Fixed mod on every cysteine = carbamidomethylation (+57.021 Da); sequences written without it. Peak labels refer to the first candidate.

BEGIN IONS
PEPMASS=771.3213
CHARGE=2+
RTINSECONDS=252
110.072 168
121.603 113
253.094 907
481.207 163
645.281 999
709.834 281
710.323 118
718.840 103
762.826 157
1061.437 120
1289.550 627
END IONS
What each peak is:
481.21  y4
1289.55  y11
645.28  y11++
253.09  b2 +HD
1061.44  b9
110.07  Imm-H
Likeliest peptide: HDPNDRNPDCSSK
Confidence: 0.60
Next best: none of these (prob. 0.40)

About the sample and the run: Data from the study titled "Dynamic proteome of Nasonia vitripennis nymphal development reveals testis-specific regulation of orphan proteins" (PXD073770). The sample comes from Nasonia vitripennis. Enzymatic digestion was performed using trypsin. Recorded on Q Exactive HF.